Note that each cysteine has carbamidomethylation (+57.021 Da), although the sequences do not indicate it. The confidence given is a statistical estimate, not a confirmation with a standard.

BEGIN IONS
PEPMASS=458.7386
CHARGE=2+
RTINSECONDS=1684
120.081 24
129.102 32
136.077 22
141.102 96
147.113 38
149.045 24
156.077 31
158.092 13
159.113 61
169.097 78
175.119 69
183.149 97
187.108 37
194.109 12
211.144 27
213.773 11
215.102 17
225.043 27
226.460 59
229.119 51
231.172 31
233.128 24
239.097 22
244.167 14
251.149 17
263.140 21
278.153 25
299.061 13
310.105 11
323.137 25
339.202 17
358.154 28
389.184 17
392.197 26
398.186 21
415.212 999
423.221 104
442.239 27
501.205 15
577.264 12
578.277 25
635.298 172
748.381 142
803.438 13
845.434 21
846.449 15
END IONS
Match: APLGWNMK (50%); alternatively APIGWNMK (50%)
I/L variants: identical fragment masses.
Observed mass: 915.463 Da
Peak annotations for the first candidate: y1-H2O (129.102) | a2 (141.102) | y1 (147.113) | b2 (169.097) | y2 (278.153) | b4 (339.202) | GWN internal (358.154) | y3 (392.197) | y7^2+ (423.221) | y4 (578.277) | y5 (635.298) | y6 (748.381) | y7 (845.434)

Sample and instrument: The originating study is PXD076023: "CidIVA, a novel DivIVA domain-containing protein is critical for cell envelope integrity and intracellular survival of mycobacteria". Recorded for this sample: organism: Mycobacterium smegmatis; material: cell lysate immunoprecipitate; treatment: anti-FLAG pull-down; time: 12 h growth. Digestion enzyme: trypsin. Fragmentation: HCD; instrument: orbitrap.